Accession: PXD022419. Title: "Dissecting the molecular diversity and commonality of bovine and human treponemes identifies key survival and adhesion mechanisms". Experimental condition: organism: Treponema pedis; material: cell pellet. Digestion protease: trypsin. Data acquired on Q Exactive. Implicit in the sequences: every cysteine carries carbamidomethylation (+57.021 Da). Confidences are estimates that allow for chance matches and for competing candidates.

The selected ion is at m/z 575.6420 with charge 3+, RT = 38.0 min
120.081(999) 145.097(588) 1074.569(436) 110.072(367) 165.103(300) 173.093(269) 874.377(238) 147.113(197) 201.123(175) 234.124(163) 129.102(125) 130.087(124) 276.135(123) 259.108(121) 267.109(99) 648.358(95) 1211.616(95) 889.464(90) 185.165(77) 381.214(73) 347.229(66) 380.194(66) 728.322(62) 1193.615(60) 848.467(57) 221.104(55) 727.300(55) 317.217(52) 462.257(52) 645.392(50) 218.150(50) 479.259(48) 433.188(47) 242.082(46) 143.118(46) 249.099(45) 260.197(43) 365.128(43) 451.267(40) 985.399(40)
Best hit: TAVIEHPETVSVDSLK [0.99]
Molecular formula: C75H125N19O27 | Calculated mass: 1723.8992 Da | Bond coverage: 8 of 15 | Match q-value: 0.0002 | Neutral mass: 1723.904 Da | Order not fixed by the main ion series: T1-A2, V3-H6, P7-E8, T9-V10, S11-V12
Fragment annotation:
120.081(999) [?] 145.097(588) [a2] 1074.569(436) [y10] 110.072(367) [imm(H)] 165.103(300) [?] 173.093(269) [b2] 874.377(238) [?] 147.113(197) [y1] 201.123(175) [internal TV] 234.124(163) [?] 129.102(125) [y1-H2O] 130.087(124) [y1-NH3] 276.135(123) [?] 259.108(121) [?] 267.109(99) [internal EH] 648.358(95) [y6] 1211.616(95) [?] 889.464(90) [?] 185.165(77) [?] 381.214(73) [?] 347.229(66) [y3] 380.194(66) [internal IEH] 728.322(62) [?] 1193.615(60) [y11-H2O] 848.467(57) [y8] 221.104(55) [?] 727.300(55) [?] 317.217(52) [?] 462.257(52) [y4] 645.392(50) [?] 218.150(50) [?] 479.259(48) [internal VIEH] 433.188(47) [?] 242.082(46) [?] 143.118(46) [?] 249.099(45) [internal EH-H2O] 260.197(43) [y2] 365.128(43) [?] 451.267(40) [?] 985.399(40) [?]